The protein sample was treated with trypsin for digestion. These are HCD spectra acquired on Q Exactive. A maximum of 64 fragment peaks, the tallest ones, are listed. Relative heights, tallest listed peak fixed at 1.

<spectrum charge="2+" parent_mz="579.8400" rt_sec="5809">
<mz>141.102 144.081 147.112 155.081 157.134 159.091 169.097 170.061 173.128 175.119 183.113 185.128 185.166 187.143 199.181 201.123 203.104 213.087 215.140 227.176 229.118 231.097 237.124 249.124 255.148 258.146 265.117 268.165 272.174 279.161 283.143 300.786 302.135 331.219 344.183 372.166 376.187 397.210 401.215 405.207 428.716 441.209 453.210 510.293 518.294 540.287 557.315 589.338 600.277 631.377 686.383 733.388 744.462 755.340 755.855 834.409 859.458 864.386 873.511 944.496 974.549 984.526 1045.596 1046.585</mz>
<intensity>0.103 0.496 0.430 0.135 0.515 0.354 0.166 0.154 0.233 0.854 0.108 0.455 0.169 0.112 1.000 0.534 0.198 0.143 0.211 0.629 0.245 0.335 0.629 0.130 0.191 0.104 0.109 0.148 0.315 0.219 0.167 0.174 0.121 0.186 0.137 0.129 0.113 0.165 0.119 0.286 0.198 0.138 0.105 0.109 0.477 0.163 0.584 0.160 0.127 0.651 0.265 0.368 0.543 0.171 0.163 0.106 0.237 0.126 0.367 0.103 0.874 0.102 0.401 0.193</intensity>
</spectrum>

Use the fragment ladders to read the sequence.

With a charge of 2+, the precursor at m/z 579.8400 amounts to 1157.665 Da as a neutral molecule.

y ions read from the C-terminal end; the starting point is water plus a proton (19.018):
y1 175.119: +156.101 = R
y3 405.207: +230.088 = possibly E + T (order not shown)
y4 518.294: +113.087 = L/I
y5 631.377: +113.083 = L/I
y6 744.462: +113.085 = L/I
y7 873.511: +129.049 = E
y8 974.549: +101.038 = T
y9 1045.596: +71.047 = A
Whole peptide (MH+) minus the last y ion: 113.08 = L/I

Result: LATELLL{230.088}R, incomplete where a mass is shown. I and L are not distinguished.

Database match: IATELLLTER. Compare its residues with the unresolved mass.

Gap 230.088 -> TE (230.090)
Total: 1157.666 Da calculated, 1157.665 Da from the precursor.

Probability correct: 0.99
Assignments: 157.134 (a2); 175.119 (y1); 185.128 (b2); 268.165 (b3-H2O); 302.135 (int(ATE)); 344.183 (int(TEL)); 397.210 (b4-H2O); 405.207 (y3); 510.293 (b5-H2O); 518.294 (y4); 631.377 (y5); 744.462 (y6); 873.511 (y7); 974.549 (y8); 1045.596 (y9)